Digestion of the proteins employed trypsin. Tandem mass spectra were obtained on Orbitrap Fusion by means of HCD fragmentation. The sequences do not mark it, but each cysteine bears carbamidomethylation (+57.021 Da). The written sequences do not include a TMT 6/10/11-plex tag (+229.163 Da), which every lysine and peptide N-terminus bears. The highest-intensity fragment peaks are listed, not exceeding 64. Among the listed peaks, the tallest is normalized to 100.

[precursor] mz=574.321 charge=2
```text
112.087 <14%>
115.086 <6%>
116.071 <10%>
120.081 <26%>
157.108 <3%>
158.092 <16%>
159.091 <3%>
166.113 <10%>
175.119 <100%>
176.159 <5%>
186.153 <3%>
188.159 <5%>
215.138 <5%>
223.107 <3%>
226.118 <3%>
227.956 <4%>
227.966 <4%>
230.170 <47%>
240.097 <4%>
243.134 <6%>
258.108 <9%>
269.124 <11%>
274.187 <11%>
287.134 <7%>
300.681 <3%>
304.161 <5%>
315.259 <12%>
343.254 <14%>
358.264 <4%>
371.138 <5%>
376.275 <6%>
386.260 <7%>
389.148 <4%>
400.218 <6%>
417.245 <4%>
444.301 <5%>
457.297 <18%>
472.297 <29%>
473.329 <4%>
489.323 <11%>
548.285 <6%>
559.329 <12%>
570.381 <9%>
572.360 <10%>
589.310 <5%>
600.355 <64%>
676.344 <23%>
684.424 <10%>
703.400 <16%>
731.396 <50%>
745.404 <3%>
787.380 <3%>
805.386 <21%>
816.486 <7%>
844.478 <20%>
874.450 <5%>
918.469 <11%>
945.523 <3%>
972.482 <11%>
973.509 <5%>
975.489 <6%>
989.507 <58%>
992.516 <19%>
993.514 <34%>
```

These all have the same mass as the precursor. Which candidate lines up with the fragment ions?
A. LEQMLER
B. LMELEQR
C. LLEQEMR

A, peptide LEQMLER. For the b and y ions, the match counts are 11 for A, 4 for B and 4 for C.

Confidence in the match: almost certain, 99%
What each peak is: 175.119: y1 | 600.355: b3 | 731.396: b4 | 230.170: intact tag | 472.297: b2 | 676.344: y5 | 805.386: y6 | 844.478: b5 | 158.092: y1-NH3 | 703.400: a4 | 112.087: imm. R-NH3 | 343.254: b1 | 315.259: a1 | 572.360: a3 | 258.108: internal EQ | 287.134: y2-NH3 | 816.486: a5 | 400.218: y3-NH3 | 548.285: y4 | 243.134: internal LE | 444.301: a2 | 215.138: internal LE-CO | 304.161: y2 | 371.138: internal EQM-H2O | 417.245: y3 | 389.148: internal EQM | 240.097: internal EQ-H2O | 157.108: y1-H2O | 787.380: y6-H2O